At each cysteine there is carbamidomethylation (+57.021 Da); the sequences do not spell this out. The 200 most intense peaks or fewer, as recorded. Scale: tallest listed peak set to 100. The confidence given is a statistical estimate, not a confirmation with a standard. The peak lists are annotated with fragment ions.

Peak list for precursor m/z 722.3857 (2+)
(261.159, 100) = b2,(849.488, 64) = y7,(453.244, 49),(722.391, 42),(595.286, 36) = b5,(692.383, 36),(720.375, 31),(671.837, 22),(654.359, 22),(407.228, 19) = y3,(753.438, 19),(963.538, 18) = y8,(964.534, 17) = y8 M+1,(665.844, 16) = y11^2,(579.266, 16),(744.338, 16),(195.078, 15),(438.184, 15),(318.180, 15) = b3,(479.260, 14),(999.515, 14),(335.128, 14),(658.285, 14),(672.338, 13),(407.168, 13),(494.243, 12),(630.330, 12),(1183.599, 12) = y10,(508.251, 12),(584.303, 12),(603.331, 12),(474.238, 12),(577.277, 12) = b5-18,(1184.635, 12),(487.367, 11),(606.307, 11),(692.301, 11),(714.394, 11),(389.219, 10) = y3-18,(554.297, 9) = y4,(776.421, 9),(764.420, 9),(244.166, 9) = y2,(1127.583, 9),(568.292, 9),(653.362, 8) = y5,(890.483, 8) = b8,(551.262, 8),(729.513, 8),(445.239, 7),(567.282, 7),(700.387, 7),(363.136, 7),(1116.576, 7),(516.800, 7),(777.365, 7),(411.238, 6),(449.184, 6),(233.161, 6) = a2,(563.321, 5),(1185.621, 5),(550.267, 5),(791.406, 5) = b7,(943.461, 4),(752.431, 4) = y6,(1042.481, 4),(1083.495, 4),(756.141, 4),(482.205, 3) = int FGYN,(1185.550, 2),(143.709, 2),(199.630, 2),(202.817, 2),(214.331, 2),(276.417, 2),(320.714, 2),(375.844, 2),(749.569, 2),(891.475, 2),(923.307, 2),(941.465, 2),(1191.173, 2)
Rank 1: LFGYNPVVFYPK (0.99)
Mods: none; Elemental formula: C74H102N14O16; Theoretical neutral mass: 1442.7598 Da; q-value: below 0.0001; Protein's organism: Saccharomyces cerevisiae; Observed mass: 1442.757 Da

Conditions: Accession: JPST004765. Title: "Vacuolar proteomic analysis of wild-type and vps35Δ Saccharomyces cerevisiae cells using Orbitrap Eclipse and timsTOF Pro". Organism(s): Saccharomyces cerevisiae. The sample: strain: BY4741; material: isolated vacuoles; genotype: wild type; time: stationary phase. Digested with trypsin.